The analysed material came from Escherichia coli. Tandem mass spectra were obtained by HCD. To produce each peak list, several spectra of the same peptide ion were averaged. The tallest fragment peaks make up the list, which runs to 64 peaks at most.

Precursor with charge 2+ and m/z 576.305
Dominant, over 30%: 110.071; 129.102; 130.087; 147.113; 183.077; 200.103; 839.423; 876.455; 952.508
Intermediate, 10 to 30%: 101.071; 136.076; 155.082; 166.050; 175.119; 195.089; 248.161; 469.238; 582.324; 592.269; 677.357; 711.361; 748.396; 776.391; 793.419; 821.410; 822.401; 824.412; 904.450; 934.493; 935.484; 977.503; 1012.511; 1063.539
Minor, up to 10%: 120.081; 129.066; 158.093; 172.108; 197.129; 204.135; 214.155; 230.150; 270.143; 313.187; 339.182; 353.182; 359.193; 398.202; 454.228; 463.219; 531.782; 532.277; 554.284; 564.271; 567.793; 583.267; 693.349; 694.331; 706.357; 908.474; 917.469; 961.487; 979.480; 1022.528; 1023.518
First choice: AQLQEIAQTK plus a sodium ion in place of a proton (+21.982 Da), site not determined [0.99]
From protein: Large ribosomal subunit protein uL11 (rplK, P0A7J7)
Species: Escherichia coli
Labelled peaks: {"b2": 200.103, "y8": 952.508, "b2-17": 183.077, "y7": 839.423, "y1": 147.113, "y1-18": 129.102, "a8": 876.455, "y1-17": 130.087, "y2": 248.161, "y6": 711.361, "b8": 904.450, "b7": 776.391, "immonium Q": 101.071, "a7": 748.396, "b5": 592.269, "y7-17": 822.401, "y8-17": 935.484, "y8-18": 934.493, "y9-17": 1063.539, "y7-18": 821.410, "b3": 313.187, "a2": 172.108, "a5": 564.271, "y2-18": 230.150, "y9-17(2+)": 532.277, "y6-18": 693.349, "y9-18(2+)": 531.782, "y3-17": 359.193, "parent-17(2+)": 567.793}